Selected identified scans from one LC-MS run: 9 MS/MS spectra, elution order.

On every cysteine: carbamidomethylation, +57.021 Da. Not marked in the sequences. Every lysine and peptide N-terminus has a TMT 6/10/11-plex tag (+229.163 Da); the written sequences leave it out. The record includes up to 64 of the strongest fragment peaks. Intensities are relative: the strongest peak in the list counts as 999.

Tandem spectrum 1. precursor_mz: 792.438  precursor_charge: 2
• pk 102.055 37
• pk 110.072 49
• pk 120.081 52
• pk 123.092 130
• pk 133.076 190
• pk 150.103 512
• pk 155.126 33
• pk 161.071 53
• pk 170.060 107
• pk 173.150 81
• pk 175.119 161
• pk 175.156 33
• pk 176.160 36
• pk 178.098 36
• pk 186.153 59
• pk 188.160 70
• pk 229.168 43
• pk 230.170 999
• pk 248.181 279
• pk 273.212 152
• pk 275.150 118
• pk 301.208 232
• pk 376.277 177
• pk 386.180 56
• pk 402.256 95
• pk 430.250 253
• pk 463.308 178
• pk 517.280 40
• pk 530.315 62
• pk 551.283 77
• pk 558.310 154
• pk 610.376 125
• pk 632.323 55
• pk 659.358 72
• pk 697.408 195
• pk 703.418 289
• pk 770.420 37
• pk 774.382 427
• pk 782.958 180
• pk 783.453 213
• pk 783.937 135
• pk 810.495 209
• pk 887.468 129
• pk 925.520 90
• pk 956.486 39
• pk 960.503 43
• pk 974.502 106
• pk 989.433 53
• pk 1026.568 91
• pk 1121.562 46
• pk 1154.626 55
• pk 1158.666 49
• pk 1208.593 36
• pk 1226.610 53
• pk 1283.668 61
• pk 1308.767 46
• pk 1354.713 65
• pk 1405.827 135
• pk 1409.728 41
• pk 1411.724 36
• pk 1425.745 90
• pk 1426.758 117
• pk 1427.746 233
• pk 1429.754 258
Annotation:
- y_1, 376.28
- y_2, 463.31
- y_3, 610.38
- y_4, 697.41
- y_5, 810.50
- y_6, 925.52
- y_7, 1026.57
- y_8, 1154.63
- y_9, 1283.67
- b_1, 301.21
- b_2, 430.25
- b_3, 558.31
- b_4, 659.36
- b_5, 774.38
- b_6, 887.47
- b_7, 974.50
- b_8, 1121.56
- b_9, 1208.59
- b_7-18, 956.49
- a_1, 273.21
- a_2, 402.26
- a_3, 530.32
- Imm-E, 102.06
- Imm-F, 120.08
- intact tag, 230.17
Suggested sequence: AEQTDLSFSK, 99%

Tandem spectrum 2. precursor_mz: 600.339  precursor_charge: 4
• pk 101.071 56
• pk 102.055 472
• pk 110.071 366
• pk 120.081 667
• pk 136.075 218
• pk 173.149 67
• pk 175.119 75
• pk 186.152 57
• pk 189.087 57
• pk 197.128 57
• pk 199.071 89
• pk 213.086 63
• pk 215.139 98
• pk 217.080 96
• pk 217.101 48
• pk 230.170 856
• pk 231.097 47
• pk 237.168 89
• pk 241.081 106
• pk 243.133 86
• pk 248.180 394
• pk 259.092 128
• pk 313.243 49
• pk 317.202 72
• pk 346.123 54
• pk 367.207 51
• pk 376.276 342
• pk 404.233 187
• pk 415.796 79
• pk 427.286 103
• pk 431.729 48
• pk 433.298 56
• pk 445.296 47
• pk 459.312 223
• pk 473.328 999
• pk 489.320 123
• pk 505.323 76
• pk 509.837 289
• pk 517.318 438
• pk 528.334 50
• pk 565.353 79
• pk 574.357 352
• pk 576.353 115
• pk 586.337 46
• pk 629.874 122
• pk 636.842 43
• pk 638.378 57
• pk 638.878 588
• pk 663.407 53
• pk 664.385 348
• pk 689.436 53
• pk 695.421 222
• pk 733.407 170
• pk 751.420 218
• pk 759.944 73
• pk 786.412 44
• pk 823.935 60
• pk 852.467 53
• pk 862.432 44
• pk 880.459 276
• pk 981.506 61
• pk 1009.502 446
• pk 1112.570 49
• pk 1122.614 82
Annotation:
- y_1, 376.28
- y_2, 473.33
- y_2^2, 237.17
- y_3^2, 415.80
- y_4^2, 459.31
- y_5^2, 509.84
- y_6^2, 574.36
- y_7^2, 638.88
- y_8^2, 695.42
- y_9^2, 759.94
- b_1, 317.20
- b_2, 404.23
- b_3, 517.32
- b_4, 664.39
- b_5, 751.42
- b_6, 880.46
- b_7, 1009.50
- y_6-18^2, 565.35
- y_7-18^2, 629.87
- b_5-18, 733.41
- a_3, 489.32
- a_6, 852.47
- a_7, 981.51
- int TS, 189.09
- int SE-18, 199.07
- int ET-18, 213.09
- int EI-28, 215.14
- int SE, 217.08
- int ET, 231.10
- int EE-18, 241.08
- int EI, 243.13
- int EE, 259.09
- int SEE, 346.12
- int SK-18, 427.29
- int SK, 445.30
- Imm-E, 102.06
- Imm-F, 120.08
- intact tag, 230.17
Suggested sequence: SSIFSEEIEETSKPK, 99%

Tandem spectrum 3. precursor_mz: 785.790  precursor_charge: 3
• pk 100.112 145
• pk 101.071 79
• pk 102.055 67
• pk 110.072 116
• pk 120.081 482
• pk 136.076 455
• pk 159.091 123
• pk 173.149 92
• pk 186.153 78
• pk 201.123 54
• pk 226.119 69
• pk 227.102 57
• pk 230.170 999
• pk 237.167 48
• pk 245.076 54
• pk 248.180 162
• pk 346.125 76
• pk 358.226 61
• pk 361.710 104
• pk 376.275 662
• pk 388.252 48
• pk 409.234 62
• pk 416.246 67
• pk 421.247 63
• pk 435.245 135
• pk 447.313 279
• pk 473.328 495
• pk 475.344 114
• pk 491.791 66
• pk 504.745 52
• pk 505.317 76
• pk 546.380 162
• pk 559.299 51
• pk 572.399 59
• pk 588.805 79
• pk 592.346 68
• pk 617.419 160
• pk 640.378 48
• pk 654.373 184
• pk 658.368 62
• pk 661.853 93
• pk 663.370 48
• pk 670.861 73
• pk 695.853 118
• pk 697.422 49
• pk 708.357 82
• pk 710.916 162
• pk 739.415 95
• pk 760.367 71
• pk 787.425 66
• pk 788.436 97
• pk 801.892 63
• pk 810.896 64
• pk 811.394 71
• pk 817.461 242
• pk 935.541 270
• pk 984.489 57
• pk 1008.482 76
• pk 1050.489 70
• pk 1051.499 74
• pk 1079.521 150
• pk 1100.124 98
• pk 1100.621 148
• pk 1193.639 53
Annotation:
- y_1, 376.28
- y_2, 505.32
- y_4, 739.42
- y_6, 935.54
- b_1, 416.25
- b_3, 708.36
- b_6^2, 654.37
- b_7^2, 710.92
- a_1, 388.25
- Imm-E, 102.06
- Imm-F, 120.08
- Imm-Y, 136.08
- Imm-W, 159.09
- intact tag, 230.17
Suggested sequence: WYEIEKIPVSFEK, 99%

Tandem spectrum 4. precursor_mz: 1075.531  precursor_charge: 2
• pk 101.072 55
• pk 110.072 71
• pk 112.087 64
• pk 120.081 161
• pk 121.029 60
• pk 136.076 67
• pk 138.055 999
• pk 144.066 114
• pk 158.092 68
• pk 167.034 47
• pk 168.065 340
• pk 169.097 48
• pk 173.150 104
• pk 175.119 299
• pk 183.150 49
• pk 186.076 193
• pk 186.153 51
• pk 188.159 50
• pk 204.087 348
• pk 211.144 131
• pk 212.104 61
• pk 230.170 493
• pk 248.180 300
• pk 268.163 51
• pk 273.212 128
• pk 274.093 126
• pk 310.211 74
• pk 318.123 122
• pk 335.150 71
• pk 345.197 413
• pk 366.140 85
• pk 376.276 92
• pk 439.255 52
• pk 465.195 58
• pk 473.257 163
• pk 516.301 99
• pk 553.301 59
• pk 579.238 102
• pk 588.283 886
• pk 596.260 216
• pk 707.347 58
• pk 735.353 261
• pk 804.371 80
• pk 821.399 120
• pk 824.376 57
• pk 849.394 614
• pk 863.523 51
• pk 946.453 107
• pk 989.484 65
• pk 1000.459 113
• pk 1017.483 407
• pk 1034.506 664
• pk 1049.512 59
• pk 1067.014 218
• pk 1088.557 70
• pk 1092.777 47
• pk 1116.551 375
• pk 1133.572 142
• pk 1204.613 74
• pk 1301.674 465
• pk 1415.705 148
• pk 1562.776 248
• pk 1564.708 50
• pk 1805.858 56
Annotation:
- y_1, 175.12
- y_2, 335.15
- y_4, 596.26
- y_6, 824.38
- y_8, 1034.51
- y_9, 1133.57
- y_10, 1204.61
- y_11, 1301.67
- y_12, 1415.71
- y_13, 1562.78
- y_15, 1805.86
- b_1, 345.20
- b_2, 473.26
- b_3, 588.28
- b_4, 735.35
- b_5, 849.39
- b_6, 946.45
- b_7, 1017.48
- b_8, 1116.55
- y_1-17, 158.09
- y_2-17, 318.12
- y_3-17, 465.20
- y_4-17, 579.24
- b_7-17, 1000.46
- a_5, 821.40
- a_7, 989.48
- a_8, 1088.56
- precursor-17^2, 1067.01
- int PA, 169.10
- int PL-28, 183.15
- int PL, 211.14
- int NP, 212.10
- int PAV, 268.16
- int VPL, 310.21
- int PLVE, 439.26
- int PLVEN, 553.30
- Imm-Q, 101.07
- Imm-R-17, 112.09
- Imm-F, 120.08
- intact tag, 230.17
Suggested sequence: DQDFNPAVPLVENFCR, 99%

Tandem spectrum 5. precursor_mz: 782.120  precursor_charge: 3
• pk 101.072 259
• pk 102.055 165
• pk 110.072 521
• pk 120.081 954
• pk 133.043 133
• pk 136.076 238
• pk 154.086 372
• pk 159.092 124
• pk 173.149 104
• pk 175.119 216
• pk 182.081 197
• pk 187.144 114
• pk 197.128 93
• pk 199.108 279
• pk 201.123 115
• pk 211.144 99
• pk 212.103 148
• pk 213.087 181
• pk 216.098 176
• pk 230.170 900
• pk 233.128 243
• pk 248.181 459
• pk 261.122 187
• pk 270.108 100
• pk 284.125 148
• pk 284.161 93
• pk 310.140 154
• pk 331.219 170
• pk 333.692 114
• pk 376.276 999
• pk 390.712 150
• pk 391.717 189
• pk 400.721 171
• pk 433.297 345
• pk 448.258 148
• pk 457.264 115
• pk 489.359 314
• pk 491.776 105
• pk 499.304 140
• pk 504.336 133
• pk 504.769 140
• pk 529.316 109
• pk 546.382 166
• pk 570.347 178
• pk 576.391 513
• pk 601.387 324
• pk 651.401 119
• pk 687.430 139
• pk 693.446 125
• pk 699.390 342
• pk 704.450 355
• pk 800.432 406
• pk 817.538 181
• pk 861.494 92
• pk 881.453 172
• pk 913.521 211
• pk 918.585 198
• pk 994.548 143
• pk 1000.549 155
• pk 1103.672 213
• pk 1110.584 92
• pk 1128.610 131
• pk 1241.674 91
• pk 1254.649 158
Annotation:
- y_1, 376.28
- y_2, 489.36
- y_3, 576.39
- y_4, 704.45
- y_5, 817.54
- y_6, 918.59
- y_8, 1103.67
- b_1, 331.22
- b_3, 499.30
- b_4, 570.35
- b_5, 699.39
- b_6, 800.43
- b_7, 913.52
- b_8, 1000.55
- b_9, 1128.61
- y_4-17, 687.43
- b_9-18, 1110.58
- Imm-Q, 101.07
- Imm-E, 102.06
- intact tag, 230.17
Suggested sequence: TPAAETLSQLGQTLQSLK, 99%

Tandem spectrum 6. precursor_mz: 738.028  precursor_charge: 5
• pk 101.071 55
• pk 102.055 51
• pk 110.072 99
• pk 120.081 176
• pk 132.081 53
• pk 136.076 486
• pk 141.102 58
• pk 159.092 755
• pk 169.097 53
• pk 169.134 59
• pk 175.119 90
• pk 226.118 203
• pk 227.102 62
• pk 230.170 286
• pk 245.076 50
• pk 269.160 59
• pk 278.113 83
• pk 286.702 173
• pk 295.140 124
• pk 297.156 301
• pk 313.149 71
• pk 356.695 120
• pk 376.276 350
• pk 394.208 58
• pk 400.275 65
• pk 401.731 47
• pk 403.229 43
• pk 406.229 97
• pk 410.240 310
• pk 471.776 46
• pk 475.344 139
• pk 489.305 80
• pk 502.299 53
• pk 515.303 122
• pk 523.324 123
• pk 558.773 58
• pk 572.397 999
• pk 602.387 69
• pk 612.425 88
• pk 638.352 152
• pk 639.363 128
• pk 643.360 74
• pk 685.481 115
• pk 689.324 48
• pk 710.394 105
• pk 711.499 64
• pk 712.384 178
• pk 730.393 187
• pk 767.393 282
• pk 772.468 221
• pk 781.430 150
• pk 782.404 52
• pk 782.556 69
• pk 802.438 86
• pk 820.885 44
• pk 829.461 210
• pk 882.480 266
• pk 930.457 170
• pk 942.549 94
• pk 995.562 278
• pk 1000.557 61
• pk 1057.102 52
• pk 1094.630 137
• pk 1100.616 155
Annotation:
- y_1, 376.28
- y_2, 475.34
- y_3, 572.40
- y_3^2, 286.70
- y_4, 685.48
- b_2, 400.28
- b_3, 515.30
- b_4, 643.36
- b_5, 730.39
- b_6, 829.46
- b_7, 942.55
- b_10^2, 772.47
- b_14^2, 1000.56
- b_15^2, 1057.10
- b_16^2, 1100.62
- b_5-18, 712.38
- int SPQ-18, 295.14
- int SPQ, 313.15
- int LMK, 602.39
- int PQSVYN, 689.32
- Imm-Q, 101.07
- Imm-E, 102.06
- Imm-Y, 136.08
- intact tag, 230.17
Suggested sequence: AVDQSVLLMKPETELSPQSVYNLLPVK, 99%

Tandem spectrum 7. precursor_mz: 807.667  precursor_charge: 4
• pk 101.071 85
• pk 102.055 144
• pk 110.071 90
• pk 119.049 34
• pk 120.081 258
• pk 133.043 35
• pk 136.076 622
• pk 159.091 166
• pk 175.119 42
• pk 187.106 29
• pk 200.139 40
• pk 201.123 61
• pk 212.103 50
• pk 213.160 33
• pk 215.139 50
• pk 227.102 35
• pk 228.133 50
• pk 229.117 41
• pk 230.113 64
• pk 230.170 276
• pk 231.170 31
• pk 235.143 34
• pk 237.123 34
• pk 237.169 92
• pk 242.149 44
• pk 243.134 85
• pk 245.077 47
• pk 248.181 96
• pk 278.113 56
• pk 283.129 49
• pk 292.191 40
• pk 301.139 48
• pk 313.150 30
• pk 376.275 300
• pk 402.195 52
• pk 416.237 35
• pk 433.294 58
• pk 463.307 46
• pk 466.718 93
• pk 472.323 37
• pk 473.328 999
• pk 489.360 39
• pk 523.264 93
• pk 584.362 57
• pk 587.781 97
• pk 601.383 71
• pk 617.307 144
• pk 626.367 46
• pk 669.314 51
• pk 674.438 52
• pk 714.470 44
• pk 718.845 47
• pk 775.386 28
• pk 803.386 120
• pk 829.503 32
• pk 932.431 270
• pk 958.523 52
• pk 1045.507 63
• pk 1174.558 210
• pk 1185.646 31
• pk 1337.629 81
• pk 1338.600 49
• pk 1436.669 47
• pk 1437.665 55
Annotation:
- y_1, 376.28
- y_2, 473.33
- y_2^2, 237.17
- y_3, 601.38
- y_4, 714.47
- y_5, 829.50
- y_6, 958.52
- y_8, 1185.65
- b_2, 416.24
- b_4, 617.31
- b_5, 803.39
- b_6, 932.43
- b_7, 1045.51
- b_8, 1174.56
- b_9, 1337.63
- b_10, 1436.67
- y_3-17, 584.36
- int NI-28, 200.14
- int DL-28, 201.12
- int TQ-18, 212.10
- int VL, 213.16
- int LT, 215.14
- int NI, 228.13
- int DL, 229.12
- int TQ, 230.11
- int LQ, 242.15
- int EL, 243.13
- int ED, 245.08
- int YN, 278.11
- Imm-Q, 101.07
- Imm-E, 102.06
- Imm-Y, 136.08
- Imm-W, 159.09
- intact tag, 230.17
- b_10 isotope, 1437.67
Suggested sequence: GESNWELEYVLTQTYNIEDLQPK, 99%

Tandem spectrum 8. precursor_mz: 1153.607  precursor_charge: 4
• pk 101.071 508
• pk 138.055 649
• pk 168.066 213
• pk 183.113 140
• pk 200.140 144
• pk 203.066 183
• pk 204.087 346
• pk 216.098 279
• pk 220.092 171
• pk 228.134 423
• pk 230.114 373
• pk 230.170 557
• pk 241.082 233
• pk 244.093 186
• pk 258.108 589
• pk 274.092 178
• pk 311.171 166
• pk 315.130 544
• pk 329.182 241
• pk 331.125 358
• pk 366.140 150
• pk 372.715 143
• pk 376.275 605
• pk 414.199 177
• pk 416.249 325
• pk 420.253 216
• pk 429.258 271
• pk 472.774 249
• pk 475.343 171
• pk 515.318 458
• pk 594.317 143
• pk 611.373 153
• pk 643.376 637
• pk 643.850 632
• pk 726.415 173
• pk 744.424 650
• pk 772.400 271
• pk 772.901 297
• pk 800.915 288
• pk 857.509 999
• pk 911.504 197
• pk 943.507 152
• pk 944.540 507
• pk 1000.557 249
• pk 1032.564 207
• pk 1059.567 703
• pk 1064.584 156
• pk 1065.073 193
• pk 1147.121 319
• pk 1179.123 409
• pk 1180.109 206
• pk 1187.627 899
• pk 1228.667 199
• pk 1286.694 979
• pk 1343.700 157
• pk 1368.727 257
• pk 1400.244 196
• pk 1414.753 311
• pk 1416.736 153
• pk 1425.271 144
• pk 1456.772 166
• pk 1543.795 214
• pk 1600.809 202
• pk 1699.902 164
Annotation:
- y_1, 376.28
- y_2, 475.34
- y_9^2, 800.92
- y_12^2, 943.51
- y_16^2, 1179.12
- y_21^2, 1456.77
- b_1, 416.25
- b_2, 515.32
- b_3, 643.38
- b_4, 744.42
- b_5, 857.51
- b_6, 944.54
- b_7, 1059.57
- b_8, 1187.63
- b_9, 1286.69
- b_10, 1414.75
- b_11, 1543.80
- b_12, 1600.81
- y_12-64^2, 911.50
- y_16-64^2, 1147.12
- b_4-18, 726.42
- int VQ-28, 200.14
- int SD, 203.07
- int NT, 216.10
- int VQ, 228.13
- int QT, 230.11
- int DQ, 244.09
- int QE, 258.11
- int VQT-18, 311.17
- int QEG, 315.13
- int VQT, 329.18
- int SDQ, 331.13
- int VQEG, 414.20
- Imm-Q, 101.07
- intact tag, 230.17
Suggested sequence: WVQTLSDQVQEGVLNTQVTQELTALM(+15.99)DETM(+15.99)KEVK, 99%

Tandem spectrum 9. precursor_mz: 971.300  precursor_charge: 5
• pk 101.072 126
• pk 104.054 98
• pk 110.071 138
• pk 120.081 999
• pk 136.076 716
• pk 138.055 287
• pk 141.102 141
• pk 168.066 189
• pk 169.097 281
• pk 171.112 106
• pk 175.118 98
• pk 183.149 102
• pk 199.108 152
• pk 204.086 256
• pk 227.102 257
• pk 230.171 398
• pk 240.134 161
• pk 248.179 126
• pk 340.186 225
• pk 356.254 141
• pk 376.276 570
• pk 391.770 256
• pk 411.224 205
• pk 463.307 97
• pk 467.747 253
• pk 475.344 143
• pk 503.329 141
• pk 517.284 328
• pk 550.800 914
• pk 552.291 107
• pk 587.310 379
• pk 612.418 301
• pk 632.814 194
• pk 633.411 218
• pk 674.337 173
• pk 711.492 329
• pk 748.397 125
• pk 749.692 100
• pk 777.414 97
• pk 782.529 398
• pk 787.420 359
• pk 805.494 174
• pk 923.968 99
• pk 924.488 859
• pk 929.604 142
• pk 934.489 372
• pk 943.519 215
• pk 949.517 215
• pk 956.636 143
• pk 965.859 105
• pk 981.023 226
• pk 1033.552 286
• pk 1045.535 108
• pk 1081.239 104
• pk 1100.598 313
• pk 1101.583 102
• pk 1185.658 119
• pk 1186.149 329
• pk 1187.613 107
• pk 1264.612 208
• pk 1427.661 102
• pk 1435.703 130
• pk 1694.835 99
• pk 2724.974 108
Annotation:
- y_1, 376.28
- y_5^2, 503.33
- y_13^2, 924.49
- y_14^2, 981.02
- y_15^2, 1045.54
- y_18^2, 1186.15
- b_4, 674.34
- b_5, 787.42
- b_6, 934.49
- b_7, 1033.55
- b_9, 1264.61
- int PAA, 240.13
- int PEL, 340.19
- int ELPA, 411.22
- Imm-M, 104.05
- Imm-F, 120.08
- Imm-Y, 136.08
- intact tag, 230.17
Suggested sequence: TPMDIFVCAYFMPAAPTPELPAIELPANADVCDKGNTK, 90%

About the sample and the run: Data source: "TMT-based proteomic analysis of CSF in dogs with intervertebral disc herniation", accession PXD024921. In terms of species, the sample is from Canis lupus familiaris. Conditions of this sample: material: cerebrospinal fluid; multiplexed groups: intervertebral disc herniation and healthy control, with pooled internal standard. Proteolysis was carried out with trypsin. The mass spectrometer was Q Exactive Plus.